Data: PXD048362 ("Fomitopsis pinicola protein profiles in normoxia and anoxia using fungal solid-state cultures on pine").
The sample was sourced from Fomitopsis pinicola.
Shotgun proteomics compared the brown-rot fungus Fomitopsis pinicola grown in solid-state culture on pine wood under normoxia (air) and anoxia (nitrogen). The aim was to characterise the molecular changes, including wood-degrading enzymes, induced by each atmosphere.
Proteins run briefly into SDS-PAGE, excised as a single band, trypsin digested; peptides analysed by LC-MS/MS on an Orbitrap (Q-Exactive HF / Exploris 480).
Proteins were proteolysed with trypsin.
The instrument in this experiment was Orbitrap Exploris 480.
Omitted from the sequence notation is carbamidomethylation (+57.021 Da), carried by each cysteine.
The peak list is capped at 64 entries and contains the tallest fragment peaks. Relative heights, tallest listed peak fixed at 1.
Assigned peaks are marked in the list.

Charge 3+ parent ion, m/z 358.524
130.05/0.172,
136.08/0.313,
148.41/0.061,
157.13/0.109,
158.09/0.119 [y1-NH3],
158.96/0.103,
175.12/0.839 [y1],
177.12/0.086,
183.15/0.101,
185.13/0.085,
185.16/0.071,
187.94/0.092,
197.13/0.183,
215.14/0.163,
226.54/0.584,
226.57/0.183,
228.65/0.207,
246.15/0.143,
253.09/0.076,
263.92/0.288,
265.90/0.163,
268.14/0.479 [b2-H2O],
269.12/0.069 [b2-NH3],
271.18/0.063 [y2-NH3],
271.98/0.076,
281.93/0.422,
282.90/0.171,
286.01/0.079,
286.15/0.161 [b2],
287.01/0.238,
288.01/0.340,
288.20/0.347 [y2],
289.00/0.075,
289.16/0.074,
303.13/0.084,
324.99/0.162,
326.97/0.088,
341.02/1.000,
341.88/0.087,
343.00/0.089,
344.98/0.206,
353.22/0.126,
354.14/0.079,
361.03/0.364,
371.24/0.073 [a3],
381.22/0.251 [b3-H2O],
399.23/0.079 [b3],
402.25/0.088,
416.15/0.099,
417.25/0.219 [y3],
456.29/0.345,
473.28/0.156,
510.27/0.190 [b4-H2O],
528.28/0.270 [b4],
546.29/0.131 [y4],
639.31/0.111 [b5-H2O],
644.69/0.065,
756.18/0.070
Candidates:
  ERLEEELR, confident
Modifications: none
Formula: C44H76N14O17
Explained intensity: 30%
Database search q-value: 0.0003
Precursor neutral mass: 1072.550 Da
Order taken from the database: E1-R2